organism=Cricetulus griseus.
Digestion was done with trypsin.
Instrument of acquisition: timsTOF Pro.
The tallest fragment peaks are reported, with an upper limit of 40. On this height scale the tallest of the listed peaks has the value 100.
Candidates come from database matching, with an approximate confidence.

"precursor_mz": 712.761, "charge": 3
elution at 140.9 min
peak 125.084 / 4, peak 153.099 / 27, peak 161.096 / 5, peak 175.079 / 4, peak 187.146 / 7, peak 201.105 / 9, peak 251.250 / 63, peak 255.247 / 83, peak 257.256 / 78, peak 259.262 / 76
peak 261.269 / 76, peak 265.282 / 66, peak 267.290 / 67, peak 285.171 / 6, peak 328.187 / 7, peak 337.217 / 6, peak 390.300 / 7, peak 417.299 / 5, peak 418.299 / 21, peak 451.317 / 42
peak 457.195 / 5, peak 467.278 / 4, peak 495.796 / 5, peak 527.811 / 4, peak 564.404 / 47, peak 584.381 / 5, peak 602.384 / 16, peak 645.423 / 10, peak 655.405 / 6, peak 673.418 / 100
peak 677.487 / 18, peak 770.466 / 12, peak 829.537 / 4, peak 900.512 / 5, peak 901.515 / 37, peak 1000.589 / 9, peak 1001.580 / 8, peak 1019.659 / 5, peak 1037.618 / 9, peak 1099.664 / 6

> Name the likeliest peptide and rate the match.
1) [+304.2071]-LPSAPMVVGDSTILK[+304.2071] (confidence 99%)

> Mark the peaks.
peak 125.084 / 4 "?", peak 153.099 / 27 "?", peak 161.096 / 5 "?", peak 175.079 / 4 "?", peak 187.146 / 7 "?", peak 201.105 / 9 "?", peak 251.250 / 63 "?", peak 255.247 / 83 "?", peak 257.256 / 78 "?", peak 259.262 / 76 "?"
peak 261.269 / 76 "?", peak 265.282 / 66 "?", peak 267.290 / 67 "?", peak 285.171 / 6 "?", peak 328.187 / 7 "?", peak 337.217 / 6 "?", peak 390.300 / 7 "a1+", peak 417.299 / 5 "?", peak 418.299 / 21 "b1+", peak 451.317 / 42 "y1+"
peak 457.195 / 5 "?", peak 467.278 / 4 "?", peak 495.796 / 5 "?", peak 527.811 / 4 "?", peak 564.404 / 47 "y2+", peak 584.381 / 5 "b3-H2O+", peak 602.384 / 16 "b3+", peak 645.423 / 10 "a4+", peak 655.405 / 6 "b4-H2O+", peak 673.418 / 100 "b4+"
peak 677.487 / 18 "y3+", peak 770.466 / 12 "b5+", peak 829.537 / 4 "?", peak 900.512 / 5 "?", peak 901.515 / 37 "b6+", peak 1000.589 / 9 "b7+", peak 1001.580 / 8 "?", peak 1019.659 / 5 "?", peak 1037.618 / 9 "y7+", peak 1099.664 / 6 "b8+"